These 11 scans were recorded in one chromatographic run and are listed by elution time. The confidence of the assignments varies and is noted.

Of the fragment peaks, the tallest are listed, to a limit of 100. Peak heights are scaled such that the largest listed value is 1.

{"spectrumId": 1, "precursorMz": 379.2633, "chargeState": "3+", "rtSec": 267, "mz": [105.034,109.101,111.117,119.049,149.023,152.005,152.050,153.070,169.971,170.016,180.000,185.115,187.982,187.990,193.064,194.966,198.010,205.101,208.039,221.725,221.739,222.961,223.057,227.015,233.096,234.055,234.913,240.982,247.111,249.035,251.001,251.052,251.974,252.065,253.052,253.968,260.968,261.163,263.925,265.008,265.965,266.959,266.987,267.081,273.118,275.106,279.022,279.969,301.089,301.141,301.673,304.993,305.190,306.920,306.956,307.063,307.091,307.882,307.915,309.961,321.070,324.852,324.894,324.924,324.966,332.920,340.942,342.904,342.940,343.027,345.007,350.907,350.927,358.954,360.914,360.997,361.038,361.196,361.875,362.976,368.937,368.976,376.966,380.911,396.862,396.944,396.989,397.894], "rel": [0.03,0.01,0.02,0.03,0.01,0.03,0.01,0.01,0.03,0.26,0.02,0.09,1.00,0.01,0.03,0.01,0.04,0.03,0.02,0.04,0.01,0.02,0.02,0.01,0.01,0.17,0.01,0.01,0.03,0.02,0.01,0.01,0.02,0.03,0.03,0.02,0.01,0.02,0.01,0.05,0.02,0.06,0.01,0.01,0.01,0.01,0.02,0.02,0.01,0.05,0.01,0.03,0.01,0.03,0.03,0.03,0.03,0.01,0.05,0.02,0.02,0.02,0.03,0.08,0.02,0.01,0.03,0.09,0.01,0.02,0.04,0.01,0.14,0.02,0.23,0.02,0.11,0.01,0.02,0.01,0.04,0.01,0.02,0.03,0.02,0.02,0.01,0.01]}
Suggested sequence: unassigned
Measured neutral mass: 1134.768 Da

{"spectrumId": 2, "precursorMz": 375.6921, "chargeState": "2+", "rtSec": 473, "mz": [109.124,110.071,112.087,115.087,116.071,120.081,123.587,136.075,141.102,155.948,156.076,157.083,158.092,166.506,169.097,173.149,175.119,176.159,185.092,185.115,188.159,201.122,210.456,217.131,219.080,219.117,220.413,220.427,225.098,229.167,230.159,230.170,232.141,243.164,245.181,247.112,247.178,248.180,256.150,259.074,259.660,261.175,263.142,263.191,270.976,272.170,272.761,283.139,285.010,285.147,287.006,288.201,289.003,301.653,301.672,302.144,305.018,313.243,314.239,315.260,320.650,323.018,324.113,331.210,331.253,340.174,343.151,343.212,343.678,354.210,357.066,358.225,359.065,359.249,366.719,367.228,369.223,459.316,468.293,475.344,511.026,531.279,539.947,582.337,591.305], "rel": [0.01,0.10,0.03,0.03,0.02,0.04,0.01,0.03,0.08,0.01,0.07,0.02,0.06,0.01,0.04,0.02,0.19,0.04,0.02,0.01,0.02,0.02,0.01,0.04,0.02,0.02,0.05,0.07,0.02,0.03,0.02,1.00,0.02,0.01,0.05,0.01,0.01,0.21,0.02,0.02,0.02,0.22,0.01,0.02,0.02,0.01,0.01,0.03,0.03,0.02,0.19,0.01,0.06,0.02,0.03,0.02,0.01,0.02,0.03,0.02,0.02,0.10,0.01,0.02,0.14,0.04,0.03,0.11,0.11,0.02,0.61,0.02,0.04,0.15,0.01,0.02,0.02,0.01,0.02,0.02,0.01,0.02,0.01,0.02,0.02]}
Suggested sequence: unassigned
Measured neutral mass: 749.370 Da

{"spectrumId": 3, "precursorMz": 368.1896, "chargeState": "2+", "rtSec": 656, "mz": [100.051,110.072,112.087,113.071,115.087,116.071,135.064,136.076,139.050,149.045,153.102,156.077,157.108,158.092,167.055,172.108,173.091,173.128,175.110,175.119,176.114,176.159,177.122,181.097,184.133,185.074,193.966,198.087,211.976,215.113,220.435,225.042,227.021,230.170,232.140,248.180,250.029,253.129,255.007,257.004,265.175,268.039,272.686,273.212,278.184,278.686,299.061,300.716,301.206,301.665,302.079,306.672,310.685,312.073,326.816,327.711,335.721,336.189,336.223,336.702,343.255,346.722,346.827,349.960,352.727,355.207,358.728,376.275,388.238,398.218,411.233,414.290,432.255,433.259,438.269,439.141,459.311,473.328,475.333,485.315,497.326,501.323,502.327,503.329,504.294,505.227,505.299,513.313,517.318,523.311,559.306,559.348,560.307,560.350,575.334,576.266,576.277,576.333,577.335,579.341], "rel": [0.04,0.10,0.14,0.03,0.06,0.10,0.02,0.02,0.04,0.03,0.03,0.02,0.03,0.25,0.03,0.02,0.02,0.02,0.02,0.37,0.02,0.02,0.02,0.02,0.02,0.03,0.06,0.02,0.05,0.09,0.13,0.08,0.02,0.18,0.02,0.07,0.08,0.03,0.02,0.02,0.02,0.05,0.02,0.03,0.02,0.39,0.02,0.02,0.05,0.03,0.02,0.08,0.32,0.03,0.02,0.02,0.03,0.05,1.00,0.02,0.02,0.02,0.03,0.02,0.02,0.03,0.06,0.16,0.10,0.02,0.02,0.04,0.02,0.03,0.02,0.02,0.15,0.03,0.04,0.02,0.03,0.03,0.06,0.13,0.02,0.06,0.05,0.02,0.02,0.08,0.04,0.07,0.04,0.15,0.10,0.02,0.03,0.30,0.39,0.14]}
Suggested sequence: unknown
Measured neutral mass: 734.365 Da

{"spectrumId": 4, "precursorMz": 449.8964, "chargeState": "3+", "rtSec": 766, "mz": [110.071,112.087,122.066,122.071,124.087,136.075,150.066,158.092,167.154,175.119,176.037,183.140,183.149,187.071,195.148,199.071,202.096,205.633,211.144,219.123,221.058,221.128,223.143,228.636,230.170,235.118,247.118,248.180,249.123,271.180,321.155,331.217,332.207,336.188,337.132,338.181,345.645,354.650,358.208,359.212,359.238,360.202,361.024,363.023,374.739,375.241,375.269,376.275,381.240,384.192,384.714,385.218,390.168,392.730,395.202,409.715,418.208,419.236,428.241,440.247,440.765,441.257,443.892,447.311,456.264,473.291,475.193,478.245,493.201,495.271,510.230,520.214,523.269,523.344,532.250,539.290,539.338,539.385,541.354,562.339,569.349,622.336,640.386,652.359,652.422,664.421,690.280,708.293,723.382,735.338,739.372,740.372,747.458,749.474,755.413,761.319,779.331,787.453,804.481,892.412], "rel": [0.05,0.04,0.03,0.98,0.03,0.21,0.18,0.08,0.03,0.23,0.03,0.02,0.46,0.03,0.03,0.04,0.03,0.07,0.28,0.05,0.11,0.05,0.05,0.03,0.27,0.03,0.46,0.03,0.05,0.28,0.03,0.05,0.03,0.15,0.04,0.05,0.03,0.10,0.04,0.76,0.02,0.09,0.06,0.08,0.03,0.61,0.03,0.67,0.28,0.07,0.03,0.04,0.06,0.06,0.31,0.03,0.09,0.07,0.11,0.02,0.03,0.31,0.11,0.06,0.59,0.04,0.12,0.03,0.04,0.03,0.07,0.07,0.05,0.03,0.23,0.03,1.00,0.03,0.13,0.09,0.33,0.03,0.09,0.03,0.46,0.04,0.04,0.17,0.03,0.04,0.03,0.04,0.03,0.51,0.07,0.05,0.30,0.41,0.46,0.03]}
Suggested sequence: no confident match
Measured neutral mass: 1346.667 Da

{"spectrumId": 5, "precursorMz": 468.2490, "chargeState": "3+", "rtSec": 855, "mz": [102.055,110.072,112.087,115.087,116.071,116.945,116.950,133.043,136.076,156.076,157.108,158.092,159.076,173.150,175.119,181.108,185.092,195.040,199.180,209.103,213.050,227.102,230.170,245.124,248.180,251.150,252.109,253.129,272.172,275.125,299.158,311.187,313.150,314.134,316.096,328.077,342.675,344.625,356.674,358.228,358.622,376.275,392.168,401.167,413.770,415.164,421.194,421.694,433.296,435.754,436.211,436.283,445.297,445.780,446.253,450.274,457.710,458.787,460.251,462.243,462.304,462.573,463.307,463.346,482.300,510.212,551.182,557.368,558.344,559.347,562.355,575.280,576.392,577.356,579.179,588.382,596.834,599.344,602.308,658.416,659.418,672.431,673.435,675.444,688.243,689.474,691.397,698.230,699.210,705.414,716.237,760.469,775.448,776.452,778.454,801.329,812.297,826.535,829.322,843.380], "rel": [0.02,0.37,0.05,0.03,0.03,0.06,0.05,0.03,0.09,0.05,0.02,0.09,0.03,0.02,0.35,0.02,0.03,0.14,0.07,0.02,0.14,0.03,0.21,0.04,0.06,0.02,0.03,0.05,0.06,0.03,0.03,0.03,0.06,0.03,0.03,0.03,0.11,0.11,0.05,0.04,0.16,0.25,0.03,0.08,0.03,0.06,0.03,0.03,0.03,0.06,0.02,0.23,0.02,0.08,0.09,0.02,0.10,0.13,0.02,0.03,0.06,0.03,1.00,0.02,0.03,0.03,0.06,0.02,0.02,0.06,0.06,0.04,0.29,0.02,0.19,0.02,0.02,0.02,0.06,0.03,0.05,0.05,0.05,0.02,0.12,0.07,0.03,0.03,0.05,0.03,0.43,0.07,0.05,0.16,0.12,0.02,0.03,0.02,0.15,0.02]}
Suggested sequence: [TMT6plex]-QC[Carbamidomethyl]GHEWK[TMT6plex]
Assignment confidence: possible, 50%
Measured neutral mass: 1401.725 Da
Ions assigned: 376.275: y1 | 562.355: y2 | 691.397: y3 | 358.228: b1 | 575.280: b3 | 356.674: b4^2 | 421.194: b5^2 | 462.243: p-18^3 | 462.573: p-17^3 | 102.055: immonium E | 110.072: immonium H | 133.043: immonium C(cam) | 230.170: tag ion | 421.694: b5^2 iso1

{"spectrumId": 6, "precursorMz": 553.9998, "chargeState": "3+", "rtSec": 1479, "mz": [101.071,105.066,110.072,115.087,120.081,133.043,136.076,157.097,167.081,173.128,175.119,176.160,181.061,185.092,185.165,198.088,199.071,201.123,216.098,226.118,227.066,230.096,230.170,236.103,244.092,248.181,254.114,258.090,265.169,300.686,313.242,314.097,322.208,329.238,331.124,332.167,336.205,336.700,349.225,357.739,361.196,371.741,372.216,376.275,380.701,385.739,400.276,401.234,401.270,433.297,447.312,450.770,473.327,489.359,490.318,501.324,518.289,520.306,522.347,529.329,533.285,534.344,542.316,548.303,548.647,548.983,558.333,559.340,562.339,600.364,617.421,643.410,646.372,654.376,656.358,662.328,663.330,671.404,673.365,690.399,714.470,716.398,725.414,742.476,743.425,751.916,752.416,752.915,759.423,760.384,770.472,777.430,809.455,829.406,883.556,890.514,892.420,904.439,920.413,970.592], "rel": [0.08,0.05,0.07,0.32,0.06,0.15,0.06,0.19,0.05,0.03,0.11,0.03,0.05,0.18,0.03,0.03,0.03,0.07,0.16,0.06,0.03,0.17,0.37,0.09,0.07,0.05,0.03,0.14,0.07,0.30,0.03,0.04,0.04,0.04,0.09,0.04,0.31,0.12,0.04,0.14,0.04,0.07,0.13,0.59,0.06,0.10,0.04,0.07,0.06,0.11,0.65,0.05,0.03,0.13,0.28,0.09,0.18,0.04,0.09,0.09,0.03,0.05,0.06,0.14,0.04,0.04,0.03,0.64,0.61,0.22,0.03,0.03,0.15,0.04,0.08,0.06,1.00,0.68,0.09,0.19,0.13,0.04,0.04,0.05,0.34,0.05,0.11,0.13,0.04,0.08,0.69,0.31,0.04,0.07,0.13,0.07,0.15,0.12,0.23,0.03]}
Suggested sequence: not identified
Measured neutral mass: 1658.978 Da

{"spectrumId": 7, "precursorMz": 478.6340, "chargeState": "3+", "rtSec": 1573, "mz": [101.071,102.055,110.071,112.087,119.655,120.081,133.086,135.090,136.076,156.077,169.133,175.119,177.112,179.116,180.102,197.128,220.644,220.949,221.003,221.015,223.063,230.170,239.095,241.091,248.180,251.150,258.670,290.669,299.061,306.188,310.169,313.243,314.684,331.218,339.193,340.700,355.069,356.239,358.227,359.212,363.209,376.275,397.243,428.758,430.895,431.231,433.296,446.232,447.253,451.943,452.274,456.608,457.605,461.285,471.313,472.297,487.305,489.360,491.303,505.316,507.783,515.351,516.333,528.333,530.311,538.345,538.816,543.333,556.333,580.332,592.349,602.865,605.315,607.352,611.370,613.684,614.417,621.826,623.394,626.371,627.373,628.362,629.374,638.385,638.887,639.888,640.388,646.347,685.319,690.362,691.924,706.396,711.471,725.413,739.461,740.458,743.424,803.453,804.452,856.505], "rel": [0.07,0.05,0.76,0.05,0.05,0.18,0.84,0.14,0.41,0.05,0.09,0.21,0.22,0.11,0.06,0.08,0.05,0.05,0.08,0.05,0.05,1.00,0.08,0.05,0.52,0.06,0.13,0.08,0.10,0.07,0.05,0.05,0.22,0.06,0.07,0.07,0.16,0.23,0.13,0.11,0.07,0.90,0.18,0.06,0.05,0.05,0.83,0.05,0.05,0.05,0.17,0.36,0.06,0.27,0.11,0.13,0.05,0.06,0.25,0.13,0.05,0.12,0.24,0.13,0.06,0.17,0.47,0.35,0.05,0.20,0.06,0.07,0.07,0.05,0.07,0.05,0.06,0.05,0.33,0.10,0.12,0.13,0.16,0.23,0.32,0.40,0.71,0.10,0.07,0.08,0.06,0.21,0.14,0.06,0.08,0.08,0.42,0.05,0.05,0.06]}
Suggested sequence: [TMT6plex]-ELAYPVRK[TMT6plex]
Assignment confidence: likely, 80%
Measured neutral mass: 1432.880 Da
Ions assigned: 376.275: y1 | 538.345: y7^2 | 359.212: b1 | 472.297: b2 | 543.333: b3 | 706.396: b4 | 803.453: b5 | 515.351: y2-17 | 614.417: y3-17 | 711.471: y4-17 | 356.239: y4-17^2 | 331.218: a1 | 102.055: immonium E | 112.087: immonium R-17 | 136.076: immonium Y | 230.170: tag ion | 804.452: b5 iso1
Likely also present: [TMT6plex]-QLGTNLM[Oxidation]GK[TMT6plex] (3+), giving 433.296: y2 | 471.313: b2 | 528.333: b3 | 580.332: y3 | 743.424: b5 | 856.505: b6

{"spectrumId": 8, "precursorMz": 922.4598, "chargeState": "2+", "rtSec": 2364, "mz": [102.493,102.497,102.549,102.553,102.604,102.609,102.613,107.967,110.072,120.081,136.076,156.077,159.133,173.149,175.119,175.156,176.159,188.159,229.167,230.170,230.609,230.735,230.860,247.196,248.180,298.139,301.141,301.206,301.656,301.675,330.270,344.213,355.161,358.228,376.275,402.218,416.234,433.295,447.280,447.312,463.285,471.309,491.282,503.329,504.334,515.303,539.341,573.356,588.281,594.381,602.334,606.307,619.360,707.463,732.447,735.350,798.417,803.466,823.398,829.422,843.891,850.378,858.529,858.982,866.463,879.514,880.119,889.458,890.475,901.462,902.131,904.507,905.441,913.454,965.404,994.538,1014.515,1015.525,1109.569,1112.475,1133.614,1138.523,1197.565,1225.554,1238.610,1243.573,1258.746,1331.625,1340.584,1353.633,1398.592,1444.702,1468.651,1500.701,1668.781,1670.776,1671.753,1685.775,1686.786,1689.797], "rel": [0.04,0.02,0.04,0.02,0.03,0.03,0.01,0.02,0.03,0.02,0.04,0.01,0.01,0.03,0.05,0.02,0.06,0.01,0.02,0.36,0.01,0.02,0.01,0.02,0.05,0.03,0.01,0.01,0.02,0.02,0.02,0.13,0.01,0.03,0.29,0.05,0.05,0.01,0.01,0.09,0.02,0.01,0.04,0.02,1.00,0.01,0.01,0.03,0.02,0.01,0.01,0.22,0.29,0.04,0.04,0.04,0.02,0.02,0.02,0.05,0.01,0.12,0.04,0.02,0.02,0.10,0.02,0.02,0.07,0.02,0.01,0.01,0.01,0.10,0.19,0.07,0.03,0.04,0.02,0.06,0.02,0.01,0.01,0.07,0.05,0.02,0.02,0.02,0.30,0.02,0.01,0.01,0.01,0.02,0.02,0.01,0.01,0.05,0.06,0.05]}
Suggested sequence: unknown
Measured neutral mass: 1842.905 Da

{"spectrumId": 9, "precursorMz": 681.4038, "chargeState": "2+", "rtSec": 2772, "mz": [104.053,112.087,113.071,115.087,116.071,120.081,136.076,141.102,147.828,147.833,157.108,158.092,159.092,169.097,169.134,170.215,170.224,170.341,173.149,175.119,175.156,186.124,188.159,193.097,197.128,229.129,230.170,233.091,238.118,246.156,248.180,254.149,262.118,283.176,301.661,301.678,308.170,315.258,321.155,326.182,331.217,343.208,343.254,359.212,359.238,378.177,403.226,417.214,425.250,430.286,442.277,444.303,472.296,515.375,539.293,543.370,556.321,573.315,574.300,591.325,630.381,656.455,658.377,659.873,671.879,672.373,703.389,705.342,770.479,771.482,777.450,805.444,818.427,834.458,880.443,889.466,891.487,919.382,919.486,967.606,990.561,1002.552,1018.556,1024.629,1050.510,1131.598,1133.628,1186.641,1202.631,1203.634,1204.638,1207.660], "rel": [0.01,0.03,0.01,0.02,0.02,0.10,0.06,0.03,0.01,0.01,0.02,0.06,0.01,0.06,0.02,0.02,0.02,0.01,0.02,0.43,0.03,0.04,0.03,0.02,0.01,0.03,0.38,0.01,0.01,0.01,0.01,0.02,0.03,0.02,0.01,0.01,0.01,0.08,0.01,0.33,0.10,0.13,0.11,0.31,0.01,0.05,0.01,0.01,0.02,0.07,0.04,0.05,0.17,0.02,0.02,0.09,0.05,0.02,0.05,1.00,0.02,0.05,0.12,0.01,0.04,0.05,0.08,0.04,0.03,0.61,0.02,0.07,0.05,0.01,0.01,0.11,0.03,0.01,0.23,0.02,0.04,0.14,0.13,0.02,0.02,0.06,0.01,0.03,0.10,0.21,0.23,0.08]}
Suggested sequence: [TMT6plex]-ISLIDPVGYR
Assignment confidence: probable, 95%
PTMs: a TMT 6/10/11-plex tag on the N-terminus; Intensity explained: 45%; Bonds covered: 8 of 9; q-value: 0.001; Measured neutral mass: 1360.793 Da; Residues whose order the peaks leave open: P6-V7
Ions assigned: 175.119: y1 | 591.325: y5 | 343.254: b1 | 430.286: b2 | 543.370: b3 | 656.455: b4 | 771.482: b5 | 967.606: b7 | 1024.629: b8 | 157.108: y1-18 | 158.092: y1-17 | 321.155: y2-17 | 378.177: y3-17 | 574.300: y5-17 | 315.258: a1 | 515.375: a3 | 254.149: int(PVG) | 417.214: int(PVGY) | 112.087: immonium R-17 | 136.076: immonium Y | 230.170: tag ion
Likely also present: [TMT6plex]-ELWFNVPAR (2+), giving 246.156: y2 | 343.208: y3 | 442.277: y4 | 472.296: b2 | 556.321: y5 | 658.377: b3 | 703.389: y6 | 805.444: b4 | 889.466: y7 | 919.486: b5 | 1002.552: y8 | 1018.556: b6 | 1186.641: b8

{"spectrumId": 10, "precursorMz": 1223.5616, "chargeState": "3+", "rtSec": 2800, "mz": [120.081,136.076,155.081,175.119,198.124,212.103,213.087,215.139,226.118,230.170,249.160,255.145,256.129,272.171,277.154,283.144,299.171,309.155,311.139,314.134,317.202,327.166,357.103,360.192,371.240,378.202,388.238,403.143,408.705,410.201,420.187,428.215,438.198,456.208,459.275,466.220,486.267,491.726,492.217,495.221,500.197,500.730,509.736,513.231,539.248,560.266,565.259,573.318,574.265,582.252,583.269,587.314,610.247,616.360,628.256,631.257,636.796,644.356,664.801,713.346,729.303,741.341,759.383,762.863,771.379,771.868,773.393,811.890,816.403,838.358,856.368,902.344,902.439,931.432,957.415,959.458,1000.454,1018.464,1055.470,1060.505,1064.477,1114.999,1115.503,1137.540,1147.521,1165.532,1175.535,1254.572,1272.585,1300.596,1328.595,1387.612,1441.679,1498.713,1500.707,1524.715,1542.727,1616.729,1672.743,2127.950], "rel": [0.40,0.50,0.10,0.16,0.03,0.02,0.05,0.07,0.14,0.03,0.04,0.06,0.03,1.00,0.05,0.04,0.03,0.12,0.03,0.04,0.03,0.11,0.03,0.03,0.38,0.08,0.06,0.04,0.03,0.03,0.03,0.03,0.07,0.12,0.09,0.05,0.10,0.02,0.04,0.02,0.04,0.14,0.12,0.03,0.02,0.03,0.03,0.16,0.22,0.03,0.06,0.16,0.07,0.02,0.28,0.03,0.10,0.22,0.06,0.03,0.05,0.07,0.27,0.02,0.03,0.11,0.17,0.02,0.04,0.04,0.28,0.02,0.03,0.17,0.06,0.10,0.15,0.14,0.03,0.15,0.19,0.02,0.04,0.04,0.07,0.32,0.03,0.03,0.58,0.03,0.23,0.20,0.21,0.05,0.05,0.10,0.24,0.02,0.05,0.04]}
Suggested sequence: [TMT6plex]-SAANANGDSFYLTPGATEGDIDPDTGEWTDVPR
Assignment confidence: confident, 99%
PTMs: a TMT 6/10/11-plex tag on the N-terminus; Intensity explained: 61%; Bonds covered: 21 of 32; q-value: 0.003; Measured neutral mass: 3667.663 Da; Residues whose order the peaks leave open: N6-L12, P14-E18, G19-D20
Ions assigned: 175.119: y1 | 272.171: y2 | 371.240: y3 | 486.267: y4 | 587.314: y5 | 773.393: y6 | 902.439: y7 | 959.458: y8 | 1060.505: y9 | 1175.535: y10 | 1272.585: y11 | 636.796: y11^2 | 1387.612: y12 | 1500.707: y13 | 1672.743: y15 | 2127.950: y20 | 1064.477: y20^2 | 1114.999: y21^2 | 317.202: b1 | 388.238: b2 | 459.275: b3 | 573.318: b4 | 644.356: b5 | 255.145: y2-17 | 1254.572: y11-18 | 1055.470: y20-18^2 | 1000.454: b9-17 | 1147.521: b10-17 | 1524.715: b13-17 | 616.360: a5 | 155.081: int(PG) | 213.087: int(DP) | 215.139: int(LT) | 226.118: int(PGA) | 249.160: int(YL-28) | 256.129: int(TPG) | 277.154: int(YL) | 283.144: int(FY-28) | 311.139: int(FY) | 314.134: int(PDT) | 327.166: int(TPGA) | 360.192: int(YLT-18) | 378.202: int(YLT) | 403.143: int(TEGD) | 456.208: int(PGATE) | 500.197: int(PDTGE) | 513.231: int(PGATEG) | 120.081: immonium F | 136.076: immonium Y | 230.170: tag ion | 1115.503: y21^2 iso1

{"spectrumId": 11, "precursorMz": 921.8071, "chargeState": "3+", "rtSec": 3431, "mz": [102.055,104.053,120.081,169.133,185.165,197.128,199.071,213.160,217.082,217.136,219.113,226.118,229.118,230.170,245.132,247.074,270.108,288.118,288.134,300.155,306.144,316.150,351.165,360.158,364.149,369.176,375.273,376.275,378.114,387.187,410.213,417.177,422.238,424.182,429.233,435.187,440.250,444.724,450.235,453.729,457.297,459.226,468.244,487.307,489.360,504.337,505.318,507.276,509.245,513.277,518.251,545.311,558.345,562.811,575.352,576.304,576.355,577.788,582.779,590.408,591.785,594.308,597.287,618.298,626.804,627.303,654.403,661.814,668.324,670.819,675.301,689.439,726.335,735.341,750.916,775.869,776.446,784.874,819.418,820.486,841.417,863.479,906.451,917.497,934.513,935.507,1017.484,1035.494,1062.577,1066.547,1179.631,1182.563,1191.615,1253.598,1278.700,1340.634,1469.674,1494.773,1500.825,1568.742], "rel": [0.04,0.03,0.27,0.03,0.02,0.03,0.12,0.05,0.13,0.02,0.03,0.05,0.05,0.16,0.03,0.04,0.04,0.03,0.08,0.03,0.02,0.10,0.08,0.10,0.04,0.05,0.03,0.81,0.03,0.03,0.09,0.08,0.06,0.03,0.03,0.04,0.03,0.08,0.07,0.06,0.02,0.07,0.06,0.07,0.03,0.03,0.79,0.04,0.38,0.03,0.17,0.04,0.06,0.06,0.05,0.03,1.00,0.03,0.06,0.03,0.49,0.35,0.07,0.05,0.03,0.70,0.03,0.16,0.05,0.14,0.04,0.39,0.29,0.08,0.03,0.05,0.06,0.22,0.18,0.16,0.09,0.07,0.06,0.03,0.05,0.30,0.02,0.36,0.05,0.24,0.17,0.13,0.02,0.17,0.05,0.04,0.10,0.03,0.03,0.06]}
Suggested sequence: not identified
Measured neutral mass: 2762.399 Da

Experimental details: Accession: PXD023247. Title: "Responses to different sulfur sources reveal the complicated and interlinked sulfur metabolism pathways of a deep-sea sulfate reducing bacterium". Sample from Oceanidesulfovibrio marinus. Experimental condition: run type: fraction series; strain: CS1; material: cells. Proteolysis: trypsin. The peptide ions were fragmented by HCD; the mass spectrometer was Q Exactive Plus.